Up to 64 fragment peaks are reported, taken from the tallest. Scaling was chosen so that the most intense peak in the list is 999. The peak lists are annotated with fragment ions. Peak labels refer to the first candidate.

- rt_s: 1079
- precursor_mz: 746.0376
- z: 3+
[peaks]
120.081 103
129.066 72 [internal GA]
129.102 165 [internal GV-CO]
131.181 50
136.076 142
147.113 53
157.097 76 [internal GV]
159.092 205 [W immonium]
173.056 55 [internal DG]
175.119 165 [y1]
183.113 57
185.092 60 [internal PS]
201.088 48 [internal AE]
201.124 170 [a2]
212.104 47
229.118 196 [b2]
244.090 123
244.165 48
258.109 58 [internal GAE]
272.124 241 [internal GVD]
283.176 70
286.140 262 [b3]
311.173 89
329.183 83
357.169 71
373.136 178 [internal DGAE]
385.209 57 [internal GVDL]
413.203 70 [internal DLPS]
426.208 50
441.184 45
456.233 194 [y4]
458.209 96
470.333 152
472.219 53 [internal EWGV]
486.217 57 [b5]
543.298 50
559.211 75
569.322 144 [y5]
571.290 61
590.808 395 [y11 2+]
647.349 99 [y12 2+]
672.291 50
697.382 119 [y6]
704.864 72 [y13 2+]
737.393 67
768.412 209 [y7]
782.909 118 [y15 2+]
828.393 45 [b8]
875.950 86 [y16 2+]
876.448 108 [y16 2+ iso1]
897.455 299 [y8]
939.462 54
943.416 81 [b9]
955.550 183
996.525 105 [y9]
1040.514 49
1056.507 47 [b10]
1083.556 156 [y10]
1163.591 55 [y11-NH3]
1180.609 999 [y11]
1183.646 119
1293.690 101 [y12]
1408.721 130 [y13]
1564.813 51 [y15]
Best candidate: IDGAEWGVDLPSVEAQLGSHR - uncertain; LDGAEWGVDLPSVEAQLGSHR - uncertain
The sequence fits with Ile and with Leu.

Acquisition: Proteolysis: trypsin. For these spectra the fragmentation method was HCD.